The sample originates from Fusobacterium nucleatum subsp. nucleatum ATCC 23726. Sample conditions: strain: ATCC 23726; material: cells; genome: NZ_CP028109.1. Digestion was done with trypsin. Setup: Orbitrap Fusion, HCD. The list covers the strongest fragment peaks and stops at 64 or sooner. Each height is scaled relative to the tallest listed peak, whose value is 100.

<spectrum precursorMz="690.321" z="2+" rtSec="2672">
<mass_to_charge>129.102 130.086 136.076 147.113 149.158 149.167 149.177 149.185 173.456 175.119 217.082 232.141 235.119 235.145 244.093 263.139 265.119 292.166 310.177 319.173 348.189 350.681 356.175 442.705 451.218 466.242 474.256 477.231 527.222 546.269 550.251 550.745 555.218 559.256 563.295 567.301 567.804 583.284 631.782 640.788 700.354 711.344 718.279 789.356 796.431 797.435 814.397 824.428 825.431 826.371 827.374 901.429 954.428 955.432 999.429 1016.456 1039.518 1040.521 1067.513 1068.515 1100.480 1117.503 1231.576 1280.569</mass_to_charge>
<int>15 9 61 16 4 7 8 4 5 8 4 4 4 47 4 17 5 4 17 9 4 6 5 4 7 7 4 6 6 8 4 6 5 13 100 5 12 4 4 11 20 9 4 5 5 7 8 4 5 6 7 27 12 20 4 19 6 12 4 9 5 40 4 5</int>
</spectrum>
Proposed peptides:
  VYTDSNHPFSGR, probability 0.99
Modifications: none
Calculated mass: 1378.6266 Da
Share of listed intensity explained: 63%
Bond coverage: 11 of 11
From protein: Peptidyl-prolyl cis-trans isomerase (slyD, D5RCP9)
Protein's organism: Fusobacterium nucleatum
Observed mass: 1378.627 Da
Order not shown by the fragments: none
Explained peaks: 136.076: immonium Y | 175.119: y1+ | 217.082: internal TD | 232.141: y2+ | 235.119: internal HP | 235.145: a2+ | 263.139: b2+ | 265.119: internal YT | 319.173: y3+ | 350.681: y6++ | 442.705: y8-NH3++ | 451.218: y8++ | 466.242: y4+ | 546.269: y5-NH3+ | 550.251: y10-H2O++ | 550.745: y10-NH3++ | 559.256: y10++ | 563.295: y5+ | 631.782: y11-H2O++ | 640.788: y11++ | 700.354: y6+ | 814.397: y7+ | 901.429: y8+ | 999.429: y9-NH3+ | 1016.456: y9+ | 1100.480: y10-NH3+ | 1117.503: y10+ | 1280.569: y11+
Probably co-isolated: AGDPERAEQIYK (2+, m/z 688.84): 147.113: y1+ | 244.093: b3+ | 310.177: y2+ | 826.371: b8+ | 954.428: b9+ | 1067.513: b10+